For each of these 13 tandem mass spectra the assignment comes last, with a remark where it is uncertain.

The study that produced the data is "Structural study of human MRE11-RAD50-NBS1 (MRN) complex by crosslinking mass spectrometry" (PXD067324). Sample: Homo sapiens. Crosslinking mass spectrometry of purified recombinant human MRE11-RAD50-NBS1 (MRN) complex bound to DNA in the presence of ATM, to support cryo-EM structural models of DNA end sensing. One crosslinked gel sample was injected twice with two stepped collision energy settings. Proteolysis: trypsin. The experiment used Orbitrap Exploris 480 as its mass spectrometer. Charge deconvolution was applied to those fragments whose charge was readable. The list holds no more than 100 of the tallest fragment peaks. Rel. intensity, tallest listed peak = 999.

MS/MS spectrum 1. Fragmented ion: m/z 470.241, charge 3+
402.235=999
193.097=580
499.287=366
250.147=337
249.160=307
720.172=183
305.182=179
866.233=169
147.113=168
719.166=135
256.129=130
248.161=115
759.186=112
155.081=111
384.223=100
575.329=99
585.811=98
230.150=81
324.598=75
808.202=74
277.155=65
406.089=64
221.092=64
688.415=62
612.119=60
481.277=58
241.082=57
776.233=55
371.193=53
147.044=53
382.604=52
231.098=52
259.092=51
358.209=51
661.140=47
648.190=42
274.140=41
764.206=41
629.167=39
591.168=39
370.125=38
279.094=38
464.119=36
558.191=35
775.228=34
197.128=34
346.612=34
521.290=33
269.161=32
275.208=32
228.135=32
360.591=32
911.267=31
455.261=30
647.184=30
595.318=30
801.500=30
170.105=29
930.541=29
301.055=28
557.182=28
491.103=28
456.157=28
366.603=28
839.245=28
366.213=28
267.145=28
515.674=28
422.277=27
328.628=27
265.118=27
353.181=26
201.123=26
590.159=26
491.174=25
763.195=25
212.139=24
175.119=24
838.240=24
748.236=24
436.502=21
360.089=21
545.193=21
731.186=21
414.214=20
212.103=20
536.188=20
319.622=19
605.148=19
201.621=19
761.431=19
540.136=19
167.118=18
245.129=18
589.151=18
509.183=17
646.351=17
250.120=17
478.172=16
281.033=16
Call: GYEEEIIH[Oxidation]FKK [0.75]
Measured neutral mass: 1407.701 Da
Fragment ions:
m/z 147.113: y1
m/z 193.097: a2
m/z 221.092: b2
m/z 275.208: y2
m/z 422.277: y3
m/z 521.290: y8-H2O 2+
m/z 575.329: y4
m/z 585.811: y9-H2O 2+
m/z 688.415: y5
m/z 801.500: y6
m/z 930.541: y7

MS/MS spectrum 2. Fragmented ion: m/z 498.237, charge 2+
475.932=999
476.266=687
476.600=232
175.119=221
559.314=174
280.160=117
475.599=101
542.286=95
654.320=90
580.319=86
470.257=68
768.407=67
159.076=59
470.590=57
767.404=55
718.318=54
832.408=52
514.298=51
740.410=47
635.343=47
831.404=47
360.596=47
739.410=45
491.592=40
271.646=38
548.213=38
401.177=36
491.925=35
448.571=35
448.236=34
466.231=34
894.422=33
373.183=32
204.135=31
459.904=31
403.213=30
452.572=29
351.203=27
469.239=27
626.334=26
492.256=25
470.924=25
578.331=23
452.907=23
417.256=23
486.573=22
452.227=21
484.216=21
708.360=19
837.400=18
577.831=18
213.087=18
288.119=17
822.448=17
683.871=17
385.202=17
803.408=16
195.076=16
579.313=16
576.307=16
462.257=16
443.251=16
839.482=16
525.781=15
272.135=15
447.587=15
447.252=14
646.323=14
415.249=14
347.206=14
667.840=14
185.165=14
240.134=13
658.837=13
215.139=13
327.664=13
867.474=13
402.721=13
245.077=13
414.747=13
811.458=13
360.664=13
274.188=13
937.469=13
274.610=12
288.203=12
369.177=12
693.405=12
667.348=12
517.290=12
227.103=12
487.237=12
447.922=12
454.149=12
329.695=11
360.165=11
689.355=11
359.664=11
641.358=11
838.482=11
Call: TGEEIN[Deamidated]FGK [0.90]
Calculated monoisotopic mass: 994.4607 Da
Taxon: Homo sapiens
Measured neutral mass: 994.459 Da
Fragment ions:
m/z 159.076: b2
m/z 204.135: y2
m/z 288.119: b3
m/z 351.203: y3
m/z 466.231: y4
m/z 579.313: y5
m/z 708.360: y6
m/z 837.400: y7
m/z 894.422: y8

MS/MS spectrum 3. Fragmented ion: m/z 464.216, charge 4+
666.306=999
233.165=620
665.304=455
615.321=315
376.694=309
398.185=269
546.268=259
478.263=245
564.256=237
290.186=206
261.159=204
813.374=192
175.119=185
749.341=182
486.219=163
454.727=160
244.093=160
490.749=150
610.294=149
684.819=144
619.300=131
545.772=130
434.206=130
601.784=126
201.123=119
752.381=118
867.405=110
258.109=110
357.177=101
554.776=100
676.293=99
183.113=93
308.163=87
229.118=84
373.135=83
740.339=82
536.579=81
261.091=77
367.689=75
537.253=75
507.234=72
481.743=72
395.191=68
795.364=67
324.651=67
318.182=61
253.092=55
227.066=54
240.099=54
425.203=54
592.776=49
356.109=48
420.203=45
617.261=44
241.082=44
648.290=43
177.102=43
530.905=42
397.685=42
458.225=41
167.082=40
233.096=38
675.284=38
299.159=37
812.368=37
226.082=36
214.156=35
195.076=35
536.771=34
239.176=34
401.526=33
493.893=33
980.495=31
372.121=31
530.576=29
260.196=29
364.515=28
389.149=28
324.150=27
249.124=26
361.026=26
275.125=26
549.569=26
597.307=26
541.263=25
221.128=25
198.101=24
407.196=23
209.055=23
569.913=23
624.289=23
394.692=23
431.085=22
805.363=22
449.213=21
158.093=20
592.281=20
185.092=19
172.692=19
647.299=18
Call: LDQEMEQLN[Deamidated]HHTTTR [0.99]
Calculated monoisotopic mass: 1852.8374 Da
Taxon: Homo sapiens
Measured neutral mass: 1852.835 Da
Fragment ions:
m/z 158.093: y1-NH3
m/z 175.119: y1
m/z 201.123: a2
m/z 229.118: b2
m/z 233.096: internal EM-CO
m/z 240.099: internal QE-H2O
m/z 244.093: internal DQ
m/z 253.092: internal N[Deamidated]H
m/z 258.109: internal QE
m/z 261.091: internal EM
m/z 275.125: internal HH
m/z 299.159: y5-H2O 2+
m/z 308.163: y5 2+
m/z 357.177: b3
m/z 367.689: y6-H2O 2+
m/z 373.135: internal DQE
m/z 376.694: y6 2+
m/z 389.149: internal QEM
m/z 425.203: y7-H2O 2+
m/z 434.206: y7 2+
m/z 458.225: a4
m/z 478.263: y4
m/z 481.743: y8-H2O 2+
m/z 486.219: b4
m/z 490.749: y8 2+
m/z 545.772: y9-H2O 2+
m/z 546.268: y9-NH3 2+
m/z 554.776: y9 2+
m/z 597.307: y5-H2O
m/z 610.294: y10-H2O 2+
m/z 615.321: y5
m/z 617.261: b5
m/z 619.300: y10 2+
m/z 684.819: y11 2+
m/z 740.339: y12-H2O 2+
m/z 749.341: y12 2+
m/z 752.381: y6
m/z 813.374: y13 2+
m/z 867.405: y7
m/z 980.495: y8

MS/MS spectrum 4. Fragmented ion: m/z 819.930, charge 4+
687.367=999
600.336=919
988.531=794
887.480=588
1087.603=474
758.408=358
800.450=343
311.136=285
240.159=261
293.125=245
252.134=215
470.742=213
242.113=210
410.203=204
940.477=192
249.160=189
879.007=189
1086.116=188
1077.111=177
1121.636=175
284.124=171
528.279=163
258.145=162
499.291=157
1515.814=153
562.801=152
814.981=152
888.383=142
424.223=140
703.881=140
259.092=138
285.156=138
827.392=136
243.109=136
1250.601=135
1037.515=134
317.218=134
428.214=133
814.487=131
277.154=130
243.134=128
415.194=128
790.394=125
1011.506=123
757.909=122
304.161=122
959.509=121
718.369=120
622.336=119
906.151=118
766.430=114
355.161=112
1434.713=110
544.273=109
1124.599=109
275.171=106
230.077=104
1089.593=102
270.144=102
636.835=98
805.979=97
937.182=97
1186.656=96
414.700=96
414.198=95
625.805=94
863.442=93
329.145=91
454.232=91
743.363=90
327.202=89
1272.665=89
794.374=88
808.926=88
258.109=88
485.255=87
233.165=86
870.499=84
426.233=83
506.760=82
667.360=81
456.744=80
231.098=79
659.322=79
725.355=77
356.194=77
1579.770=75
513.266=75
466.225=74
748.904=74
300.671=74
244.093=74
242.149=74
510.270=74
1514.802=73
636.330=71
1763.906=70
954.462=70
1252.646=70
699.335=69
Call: IAPTKN[Deamidated]EQQLFYISQPGSSVVTSLSPGEAVK [0.40]; else IAPTKNEQ[Deamidated]QLFYISQPGSSVVTSLSPGEAVK [0.20]; else IAPTKNEQQ[Deamidated]LFYISQPGSSVVTSLSPGEAVK [0.20]
The doubt is over which residue is modified.
Taxon: Homo sapiens
Measured neutral mass: 3275.691 Da
Fragment ions for the first candidate:
m/z 242.113: internal PGS
m/z 252.134: internal APT-H2O
m/z 258.109: internal GEA
m/z 270.144: internal APT
m/z 284.124: internal PGE
m/z 300.671: y6 2+
m/z 317.218: y3
m/z 327.202: internal PTK
m/z 329.145: internal PGSS
m/z 355.161: internal PGEA
m/z 424.223: internal LFY
m/z 426.233: internal ISQP
m/z 428.214: internal PGSSV
m/z 454.232: internal PGEAV
m/z 562.801: b10 2+
m/z 600.336: y6
m/z 636.330: b11 2+
m/z 636.835: b11 2+ 13C
m/z 687.367: y7
m/z 699.335: internal PTKN[Deamidated]EQ
m/z 748.904: y16-H2O 2+
m/z 757.909: y16 2+
m/z 800.450: y8
m/z 808.926: b14-H2O 2+
m/z 887.480: y9
m/z 988.531: y10
m/z 1011.506: b9
m/z 1037.515: b19-NH3 2+
m/z 1087.603: y11
m/z 1124.599: b10
m/z 1186.656: y12
m/z 1252.646: y24-H2O 2+
m/z 1434.713: b12
m/z 1514.802: y16

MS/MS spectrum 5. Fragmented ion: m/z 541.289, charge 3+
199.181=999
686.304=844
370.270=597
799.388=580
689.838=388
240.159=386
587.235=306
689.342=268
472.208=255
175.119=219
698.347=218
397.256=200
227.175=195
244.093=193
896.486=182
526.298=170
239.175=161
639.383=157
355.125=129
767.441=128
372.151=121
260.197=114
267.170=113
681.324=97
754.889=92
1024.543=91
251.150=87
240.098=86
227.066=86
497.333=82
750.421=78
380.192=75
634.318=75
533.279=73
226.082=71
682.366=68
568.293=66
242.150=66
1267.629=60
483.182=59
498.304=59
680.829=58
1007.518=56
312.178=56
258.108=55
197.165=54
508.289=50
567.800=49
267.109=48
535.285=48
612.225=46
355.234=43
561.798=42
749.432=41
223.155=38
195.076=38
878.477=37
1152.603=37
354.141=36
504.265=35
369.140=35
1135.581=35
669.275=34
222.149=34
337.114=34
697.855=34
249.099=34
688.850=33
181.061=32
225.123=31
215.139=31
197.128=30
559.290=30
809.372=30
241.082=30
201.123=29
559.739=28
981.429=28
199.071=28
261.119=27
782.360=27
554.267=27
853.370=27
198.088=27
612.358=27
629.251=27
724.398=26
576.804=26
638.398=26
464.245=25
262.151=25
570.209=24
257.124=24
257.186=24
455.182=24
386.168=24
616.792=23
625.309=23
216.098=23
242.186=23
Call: LIQDQQEQIQ[Deamidated]HLK [0.99]
Calculated monoisotopic mass: 1620.8471 Da
Taxon: Homo sapiens
Measured neutral mass: 1620.845 Da
Fragment ions:
m/z 199.181: a2
m/z 227.175: b2
m/z 242.186: y2-H2O
m/z 260.197: y2
m/z 355.234: b3
m/z 372.151: internal QDQ
m/z 380.192: internal IQ[Deamidated]H
m/z 386.168: internal QQE
m/z 397.256: y3
m/z 504.265: y8-NH3 2+
m/z 508.289: y4-H2O
m/z 526.298: y4
m/z 535.285: prec-H2O 3+
m/z 567.800: y9-H2O 2+
m/z 568.293: y9-NH3 2+
m/z 576.804: y9 2+
m/z 625.309: y10-H2O 2+
m/z 634.318: y10 2+
m/z 639.383: y5
m/z 689.342: y11-H2O 2+
m/z 689.838: y11-NH3 2+
m/z 698.347: y11 2+
m/z 750.421: y6-NH3
m/z 754.889: y12 2+
m/z 767.441: y6
m/z 878.477: y7-H2O
m/z 896.486: y7
m/z 1007.518: y8-NH3
m/z 1024.543: y8
m/z 1135.581: y9-NH3
m/z 1152.603: y9
m/z 1267.629: y10

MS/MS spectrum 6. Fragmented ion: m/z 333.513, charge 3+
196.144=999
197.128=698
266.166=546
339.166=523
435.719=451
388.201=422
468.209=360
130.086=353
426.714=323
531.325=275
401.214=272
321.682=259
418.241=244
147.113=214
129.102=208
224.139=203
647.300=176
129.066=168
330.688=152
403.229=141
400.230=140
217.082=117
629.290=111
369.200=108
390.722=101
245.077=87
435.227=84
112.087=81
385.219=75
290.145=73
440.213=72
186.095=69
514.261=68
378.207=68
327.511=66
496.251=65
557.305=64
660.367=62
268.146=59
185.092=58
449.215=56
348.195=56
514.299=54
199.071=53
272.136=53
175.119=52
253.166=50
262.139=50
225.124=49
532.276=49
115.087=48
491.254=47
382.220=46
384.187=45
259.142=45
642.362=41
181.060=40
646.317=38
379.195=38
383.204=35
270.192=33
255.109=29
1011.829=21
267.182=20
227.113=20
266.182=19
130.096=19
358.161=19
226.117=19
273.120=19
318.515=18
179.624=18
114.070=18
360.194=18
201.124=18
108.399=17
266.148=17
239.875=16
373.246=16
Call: QID[Dehydrated]EIRDK [0.75]; else QIDE[Dehydrated]IRDK [0.15]
The doubt is over which residue is modified.
Taxon: Homo sapiens
Measured neutral mass: 997.517 Da
Fragment ions for the first candidate:
m/z 112.087: imm R-NH3
m/z 129.102: y1-H2O
m/z 130.086: y1-NH3
m/z 147.113: y1
m/z 224.139: b2-H2O
m/z 225.124: b2-NH3
m/z 262.139: y2
m/z 266.166: y4 2+
m/z 270.192: internal IR
m/z 272.136: internal RD
m/z 321.682: y5-H2O 2+
m/z 327.511: prec-H2O 3+
m/z 330.688: y5 2+
m/z 339.166: b3
m/z 360.194: b6-H2O 2+
m/z 369.200: b6 2+
m/z 379.195: y6 2+
m/z 385.219: internal IRD
m/z 400.230: y3-H2O
m/z 401.214: y3-NH3
m/z 418.241: y3
m/z 426.714: b7 2+
m/z 440.213: a4
m/z 468.209: b4
m/z 496.251: internal D[Dehydrated]EIR
m/z 514.261: internal EIRD
m/z 514.299: y4-NH3
m/z 531.325: y4
m/z 642.362: y5-H2O
m/z 660.367: y5

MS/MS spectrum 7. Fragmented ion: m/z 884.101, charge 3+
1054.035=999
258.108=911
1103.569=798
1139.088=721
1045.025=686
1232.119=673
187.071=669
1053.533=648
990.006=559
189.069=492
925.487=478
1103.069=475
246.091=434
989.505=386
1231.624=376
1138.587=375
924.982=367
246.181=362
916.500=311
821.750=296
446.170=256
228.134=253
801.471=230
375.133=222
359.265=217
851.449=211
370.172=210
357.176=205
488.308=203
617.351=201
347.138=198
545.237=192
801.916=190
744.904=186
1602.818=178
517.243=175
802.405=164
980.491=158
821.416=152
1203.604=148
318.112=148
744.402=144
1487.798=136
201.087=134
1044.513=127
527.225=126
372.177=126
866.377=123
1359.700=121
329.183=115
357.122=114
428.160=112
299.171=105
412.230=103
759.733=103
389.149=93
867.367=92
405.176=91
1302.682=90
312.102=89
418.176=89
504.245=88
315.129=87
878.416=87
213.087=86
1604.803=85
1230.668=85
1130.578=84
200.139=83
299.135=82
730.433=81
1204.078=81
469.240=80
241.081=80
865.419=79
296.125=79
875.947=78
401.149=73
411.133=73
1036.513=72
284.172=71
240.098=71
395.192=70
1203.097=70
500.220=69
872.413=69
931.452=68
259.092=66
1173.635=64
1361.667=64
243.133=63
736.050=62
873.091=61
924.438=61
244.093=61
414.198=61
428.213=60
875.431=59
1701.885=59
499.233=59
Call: GMGEAVQEFVDKEEK[Carbamidomethyl]DAIEELVK [0.30]; else GMGEAVQEFVDK[Carbamidomethyl]EEKDAIEELVK [0.25]; else GMGEAVQEFVDKE[Carbamidomethyl]EKDAIEELVK [0.15]
The doubt is over which residue is modified.
Measured neutral mass: 2649.281 Da
Fragment ions for the first candidate:
m/z 187.071: internal GE
m/z 189.069: b2
m/z 200.139: internal VQ-CO
m/z 201.087: internal EA
m/z 228.134: internal VQ
m/z 240.098: internal QE-H2O
m/z 241.081: internal EE-H2O
m/z 243.133: internal IE
m/z 246.091: b3
m/z 246.181: y2
m/z 258.108: internal QE
m/z 259.092: internal EE
m/z 299.171: internal AVQ
m/z 318.112: internal MGE
m/z 347.138: a4
m/z 357.122: b4-H2O
m/z 357.176: internal VQE
m/z 359.265: y3
m/z 372.177: internal IEE
m/z 375.133: b4
m/z 389.149: internal MGEA
m/z 405.176: internal QEF
m/z 418.176: a5
m/z 428.160: b5-H2O
m/z 428.213: internal EAVQ
m/z 446.170: b5
m/z 488.308: y4
m/z 504.245: internal VQEF
m/z 517.243: a6
m/z 527.225: b6-H2O
m/z 545.237: b6
m/z 617.351: y5
m/z 730.433: y6
m/z 744.402: y12 2+
m/z 744.904: y12 2+ 13C
m/z 801.471: y7
m/z 801.916: y13 2+
m/z 802.405: y20 3+
m/z 821.416: y21 3+
m/z 821.750: y21 3+ 13C
m/z 851.449: y14 2+
m/z 916.500: y8
m/z 924.982: y15 2+
m/z 925.487: y15 2+ 13C
m/z 980.491: y16-H2O 2+
m/z 989.505: y16 2+
m/z 990.006: y16 2+ 13C
m/z 1045.025: y17-NH3 2+
m/z 1053.533: y17 2+
m/z 1054.035: y17 2+ 13C
m/z 1103.069: y18 2+
m/z 1103.569: y18 2+ 13C
m/z 1138.587: y19 2+
m/z 1139.088: y19 2+ 13C
m/z 1203.097: y20 2+
m/z 1203.604: y20 2+ 13C
m/z 1230.668: y10
m/z 1231.624: y21 2+
m/z 1232.119: y21 2+ 13C
m/z 1359.700: y11
m/z 1487.798: y12
m/z 1602.818: y13
m/z 1701.885: y14

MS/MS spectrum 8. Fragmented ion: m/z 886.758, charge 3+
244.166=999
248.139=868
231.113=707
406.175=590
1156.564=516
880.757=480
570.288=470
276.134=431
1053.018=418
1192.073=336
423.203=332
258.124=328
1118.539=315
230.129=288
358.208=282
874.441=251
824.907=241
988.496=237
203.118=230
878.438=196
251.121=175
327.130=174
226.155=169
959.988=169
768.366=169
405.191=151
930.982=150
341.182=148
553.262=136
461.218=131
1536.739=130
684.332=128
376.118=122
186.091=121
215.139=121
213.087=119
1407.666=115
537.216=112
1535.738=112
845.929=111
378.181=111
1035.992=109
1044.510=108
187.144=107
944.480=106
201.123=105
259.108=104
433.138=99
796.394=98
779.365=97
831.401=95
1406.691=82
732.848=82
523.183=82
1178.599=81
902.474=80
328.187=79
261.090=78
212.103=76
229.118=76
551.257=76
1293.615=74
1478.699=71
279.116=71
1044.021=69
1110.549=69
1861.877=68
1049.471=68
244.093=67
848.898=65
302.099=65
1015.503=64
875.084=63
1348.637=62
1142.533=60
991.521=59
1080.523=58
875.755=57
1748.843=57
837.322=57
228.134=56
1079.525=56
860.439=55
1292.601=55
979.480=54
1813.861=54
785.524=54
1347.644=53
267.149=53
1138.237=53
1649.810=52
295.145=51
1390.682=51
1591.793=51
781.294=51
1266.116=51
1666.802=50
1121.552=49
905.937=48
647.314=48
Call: not identified
Measured neutral mass: 2657.252 Da

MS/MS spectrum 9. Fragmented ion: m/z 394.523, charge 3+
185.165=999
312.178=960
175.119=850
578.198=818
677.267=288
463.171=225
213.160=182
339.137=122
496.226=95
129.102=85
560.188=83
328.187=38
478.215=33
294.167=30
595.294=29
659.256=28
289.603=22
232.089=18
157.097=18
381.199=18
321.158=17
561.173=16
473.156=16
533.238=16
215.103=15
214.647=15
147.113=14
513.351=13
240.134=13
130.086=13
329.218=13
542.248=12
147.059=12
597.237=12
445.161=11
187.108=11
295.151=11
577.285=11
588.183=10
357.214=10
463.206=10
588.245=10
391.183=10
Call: VKEVEEM[Oxidation]C[Propionamide]K [0.40]
Measured neutral mass: 1180.547 Da
Fragment ions:
m/z 129.102: y1-H2O
m/z 130.086: y1-NH3
m/z 147.113: y1
m/z 321.158: y2
m/z 329.218: a3
m/z 357.214: b3
m/z 533.238: y8-NH3 2+
m/z 597.237: y4

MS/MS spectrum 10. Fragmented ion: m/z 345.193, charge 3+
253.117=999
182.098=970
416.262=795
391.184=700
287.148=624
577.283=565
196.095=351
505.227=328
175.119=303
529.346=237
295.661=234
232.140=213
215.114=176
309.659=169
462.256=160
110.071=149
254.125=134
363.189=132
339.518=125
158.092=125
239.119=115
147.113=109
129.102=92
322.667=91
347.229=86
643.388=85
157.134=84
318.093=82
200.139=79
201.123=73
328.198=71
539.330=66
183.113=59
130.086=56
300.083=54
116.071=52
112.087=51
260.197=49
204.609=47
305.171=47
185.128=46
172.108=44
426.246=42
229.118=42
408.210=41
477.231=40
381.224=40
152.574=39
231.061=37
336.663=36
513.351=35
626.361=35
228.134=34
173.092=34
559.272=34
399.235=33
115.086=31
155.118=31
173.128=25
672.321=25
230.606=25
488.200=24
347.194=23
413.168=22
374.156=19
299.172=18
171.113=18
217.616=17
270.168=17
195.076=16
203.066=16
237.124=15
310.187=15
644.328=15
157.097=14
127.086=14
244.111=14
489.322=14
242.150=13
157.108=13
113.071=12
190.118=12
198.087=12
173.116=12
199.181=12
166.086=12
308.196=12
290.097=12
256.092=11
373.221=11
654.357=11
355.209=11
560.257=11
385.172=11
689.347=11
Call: RN[Ammonia-loss]HNLALGR [0.70]
Measured neutral mass: 1032.557 Da
Fragment ions:
m/z 110.071: imm H
m/z 112.087: imm R-NH3
m/z 157.108: y1-H2O
m/z 157.134: internal LA-CO
m/z 158.092: y1-NH3
m/z 171.113: internal LG
m/z 173.116: y3 2+
m/z 175.119: y1
m/z 185.128: internal LA
m/z 196.095: b3 2+
m/z 200.139: internal NL-CO
m/z 215.114: y2-NH3
m/z 228.134: internal NL
m/z 232.140: y2
m/z 242.150: internal ALG
m/z 244.111: b4-H2O 2+
m/z 253.117: b4 2+
m/z 254.125: b2
m/z 299.172: internal NLA
m/z 309.659: b5 2+
m/z 328.198: y3-NH3
m/z 336.663: b6-NH3 2+
m/z 339.518: prec-NH3 3+
m/z 363.189: a3
m/z 374.156: b3-NH3
m/z 391.184: b3
m/z 399.235: y4-NH3
m/z 416.262: y4
m/z 477.231: a4
m/z 488.200: b4-NH3
m/z 505.227: b4
m/z 529.346: y5
m/z 626.361: y6-NH3
m/z 643.388: y6
m/z 672.321: b6-NH3
m/z 689.347: b6

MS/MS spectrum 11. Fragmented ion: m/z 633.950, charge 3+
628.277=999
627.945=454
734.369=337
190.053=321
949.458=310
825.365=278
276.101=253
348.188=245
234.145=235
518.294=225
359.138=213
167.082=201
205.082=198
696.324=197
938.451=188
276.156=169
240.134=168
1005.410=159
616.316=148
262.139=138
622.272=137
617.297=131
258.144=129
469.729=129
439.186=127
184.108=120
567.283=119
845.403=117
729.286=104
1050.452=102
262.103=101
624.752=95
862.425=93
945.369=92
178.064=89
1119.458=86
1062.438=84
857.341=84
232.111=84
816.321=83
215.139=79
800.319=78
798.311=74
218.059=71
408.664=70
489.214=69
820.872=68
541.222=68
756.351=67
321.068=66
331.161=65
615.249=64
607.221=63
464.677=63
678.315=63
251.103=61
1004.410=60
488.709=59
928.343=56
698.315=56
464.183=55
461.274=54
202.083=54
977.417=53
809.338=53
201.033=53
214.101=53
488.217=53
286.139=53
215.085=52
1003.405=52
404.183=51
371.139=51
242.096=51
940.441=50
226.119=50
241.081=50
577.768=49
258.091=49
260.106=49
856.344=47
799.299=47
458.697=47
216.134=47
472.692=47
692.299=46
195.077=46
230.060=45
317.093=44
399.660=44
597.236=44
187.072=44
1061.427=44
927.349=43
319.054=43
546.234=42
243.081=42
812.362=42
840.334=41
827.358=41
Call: QMEKDNSELEEKM[Dioxidation]EK [0.90]
Calculated monoisotopic mass: 1898.8238 Da
Taxon: Homo sapiens
Measured neutral mass: 1898.828 Da
Fragment ions:
m/z 232.111: a2
m/z 242.096: b2-H2O
m/z 243.081: b2-NH3
m/z 258.144: y2-H2O
m/z 260.106: b2
m/z 276.156: y2
m/z 371.139: b3-H2O
m/z 404.183: y6-H2O 2+
m/z 408.664: b7-NH3 2+
m/z 439.186: y3
m/z 469.729: y7 2+
m/z 472.692: b8-H2O 2+
m/z 567.283: y4
m/z 577.768: y9 2+
m/z 615.249: b5-NH3
m/z 627.945: prec-H2O 3+
m/z 628.277: prec-NH3 3+
m/z 678.315: y5-H2O
m/z 692.299: y11 2+
m/z 696.324: y5
m/z 729.286: b6-NH3
m/z 756.351: y12 2+
m/z 812.362: y13-NH3 2+
m/z 816.321: b7-NH3
m/z 820.872: y13 2+
m/z 825.365: y6
m/z 938.451: y7
m/z 945.369: b8-NH3

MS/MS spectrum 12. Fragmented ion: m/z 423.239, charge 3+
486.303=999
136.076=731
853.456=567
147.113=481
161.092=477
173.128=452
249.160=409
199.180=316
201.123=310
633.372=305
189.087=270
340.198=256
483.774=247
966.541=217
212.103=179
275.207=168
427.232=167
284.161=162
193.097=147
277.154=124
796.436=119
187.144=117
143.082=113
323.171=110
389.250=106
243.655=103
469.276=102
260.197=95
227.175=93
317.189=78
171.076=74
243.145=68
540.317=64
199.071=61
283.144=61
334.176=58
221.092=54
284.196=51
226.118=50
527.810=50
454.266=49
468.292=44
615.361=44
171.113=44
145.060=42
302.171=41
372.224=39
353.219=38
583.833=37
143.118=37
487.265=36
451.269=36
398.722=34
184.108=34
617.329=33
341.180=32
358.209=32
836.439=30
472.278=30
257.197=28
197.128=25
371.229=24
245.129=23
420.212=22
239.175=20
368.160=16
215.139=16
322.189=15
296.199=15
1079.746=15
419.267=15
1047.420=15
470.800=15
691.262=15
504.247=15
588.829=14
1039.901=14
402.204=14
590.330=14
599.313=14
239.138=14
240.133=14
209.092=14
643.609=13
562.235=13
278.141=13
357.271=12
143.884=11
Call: TSLLGYFPNKK [0.99]
Calculated monoisotopic mass: 1266.6972 Da
Taxon: Homo sapiens
Measured neutral mass: 1266.695 Da
Specificity: one end was not made by the enzyme
Fragment ions:
m/z 136.076: imm Y
m/z 143.118: internal LG-CO
m/z 147.113: y1
m/z 161.092: a2
m/z 171.076: b2-H2O
m/z 171.113: internal LG
m/z 173.128: internal SL-CO
m/z 184.108: internal PN-CO
m/z 189.087: b2
m/z 193.097: internal GY-CO
m/z 199.180: internal LL-CO
m/z 201.123: internal SL
m/z 212.103: internal PN
m/z 221.092: internal GY
m/z 227.175: internal LL
m/z 243.145: internal NK
m/z 243.655: y4 2+
m/z 245.129: internal FP
m/z 257.197: y2-H2O
m/z 275.207: y2
m/z 284.161: b3-H2O
m/z 284.196: internal LLG
m/z 302.171: b3
m/z 317.189: y5 2+
m/z 334.176: internal LGY
m/z 340.198: internal PNK
m/z 368.160: internal GYF
m/z 371.229: internal SLLG
m/z 372.224: y3-NH3
m/z 389.250: y3
m/z 398.722: y6 2+
m/z 427.232: y7 2+
m/z 454.266: b5-H2O
m/z 468.292: y4-H2O
m/z 469.276: y4-NH3
m/z 472.278: b5
m/z 483.774: y8 2+
m/z 486.303: y4
m/z 487.265: internal FPNK
m/z 540.317: y9 2+
m/z 583.833: y10 2+
m/z 617.329: b6-H2O
m/z 633.372: y5
m/z 796.436: y6
m/z 853.456: y7
m/z 966.541: y8

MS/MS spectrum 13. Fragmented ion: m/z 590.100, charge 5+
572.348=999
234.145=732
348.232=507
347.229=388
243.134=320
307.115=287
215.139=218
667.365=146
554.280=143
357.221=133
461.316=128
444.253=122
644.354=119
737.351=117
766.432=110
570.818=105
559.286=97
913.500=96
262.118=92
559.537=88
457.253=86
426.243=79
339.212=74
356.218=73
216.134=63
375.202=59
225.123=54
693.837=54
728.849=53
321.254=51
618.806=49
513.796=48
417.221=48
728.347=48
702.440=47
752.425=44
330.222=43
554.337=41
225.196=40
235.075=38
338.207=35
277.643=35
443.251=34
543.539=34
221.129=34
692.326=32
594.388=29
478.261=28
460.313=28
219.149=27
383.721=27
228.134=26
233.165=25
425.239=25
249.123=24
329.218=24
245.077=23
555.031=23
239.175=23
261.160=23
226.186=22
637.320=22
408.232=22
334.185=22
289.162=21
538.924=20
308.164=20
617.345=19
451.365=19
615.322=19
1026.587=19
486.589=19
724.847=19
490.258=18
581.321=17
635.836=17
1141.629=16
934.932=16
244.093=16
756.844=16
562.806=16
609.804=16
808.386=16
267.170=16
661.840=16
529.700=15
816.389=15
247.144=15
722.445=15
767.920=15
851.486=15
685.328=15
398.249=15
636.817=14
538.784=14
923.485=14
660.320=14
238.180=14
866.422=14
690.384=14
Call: VTM[Oxidation]LRPK[Carbamidomethyl]EDENSWFNLFVIHQNR [0.50]; else VTM[Oxidation]LRPKEDE[Carbamidomethyl]NSWFNLFVIHQNR [0.10]; else VTM[Oxidation]LRPKE[Carbamidomethyl]DENSWFNLFVIHQNR [0.05]; else VTM[Oxidation]LRPKED[Carbamidomethyl]ENSWFNLFVIHQNR [0.05]
The doubt is over which residue is modified.
Measured neutral mass: 2945.464 Da
Fragment ions for the first candidate:
m/z 277.643: y4 2+
m/z 289.162: y2
m/z 334.185: y5 2+
m/z 375.202: y6-NH3 2+
m/z 383.721: y6 2+
m/z 417.221: y3
m/z 457.253: y7 2+
m/z 513.796: y8 2+
m/z 554.280: y4
m/z 570.818: y9 2+
m/z 617.345: b5
m/z 635.836: y10-NH3 2+
m/z 636.817: b10 2+
m/z 637.320: b10 2+ 13C
m/z 644.354: y10 2+
m/z 667.365: y5
m/z 685.328: b11-NH3 2+
m/z 693.837: b11 2+
m/z 728.347: b12-H2O 2+
m/z 728.849: b12-H2O 2+ 13C
m/z 737.351: b12 2+
m/z 766.432: y6
m/z 913.500: y7
m/z 1026.587: y8